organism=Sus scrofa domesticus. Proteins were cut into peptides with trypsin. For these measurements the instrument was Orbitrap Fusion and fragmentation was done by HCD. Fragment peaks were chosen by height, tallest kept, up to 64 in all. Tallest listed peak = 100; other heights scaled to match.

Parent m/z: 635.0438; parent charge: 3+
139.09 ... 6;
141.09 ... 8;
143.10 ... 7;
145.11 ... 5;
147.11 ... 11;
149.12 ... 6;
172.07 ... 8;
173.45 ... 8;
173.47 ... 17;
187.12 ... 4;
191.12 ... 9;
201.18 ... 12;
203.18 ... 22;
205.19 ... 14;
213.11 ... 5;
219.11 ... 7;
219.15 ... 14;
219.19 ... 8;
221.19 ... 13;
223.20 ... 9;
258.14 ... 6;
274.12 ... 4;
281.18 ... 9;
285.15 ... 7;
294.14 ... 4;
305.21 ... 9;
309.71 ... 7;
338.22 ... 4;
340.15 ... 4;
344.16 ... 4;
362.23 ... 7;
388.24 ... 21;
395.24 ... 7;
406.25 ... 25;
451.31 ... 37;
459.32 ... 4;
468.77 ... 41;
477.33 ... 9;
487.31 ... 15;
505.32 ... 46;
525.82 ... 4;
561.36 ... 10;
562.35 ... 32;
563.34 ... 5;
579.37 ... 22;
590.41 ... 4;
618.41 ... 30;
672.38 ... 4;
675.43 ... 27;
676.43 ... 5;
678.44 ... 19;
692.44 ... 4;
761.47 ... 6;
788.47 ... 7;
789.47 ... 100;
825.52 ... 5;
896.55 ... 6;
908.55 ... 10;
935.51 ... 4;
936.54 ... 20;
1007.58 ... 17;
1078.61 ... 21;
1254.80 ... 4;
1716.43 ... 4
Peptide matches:
1. [iTRAQ8plex]-TVLGNFAAFVQK[iTRAQ8plex] 0.99
Formula: C75[13C]14H143N21[15N]2O22 | Monoisotopic mass: 1902.1188 Da | Share of listed intensity explained: 59% | Cleavages seen: 11 of 11 | Order not fixed by the main ion series: none
What each peak is: y1+ = 451.31 | y2+ = 579.37 | y3+ = 678.44 | y4+ = 825.52 | y5+ = 896.55 | b1+ = 406.25 | b2+ = 505.32 | b3+ = 618.41 | b4+ = 675.43 | b5+ = 789.47 | b6+ = 936.54 | b7+ = 1007.58 | b8+ = 1078.61 | y2-H2O+ = 561.36 | y2-NH3+ = 562.35 | b2-H2O+ = 487.31 | a2+ = 477.33 | a3+ = 590.41 | a5+ = 761.47 | a6+ = 908.55 | GN internal = 172.07 | FA-CO internal = 191.12 | FA internal = 219.11 | LGN internal = 285.15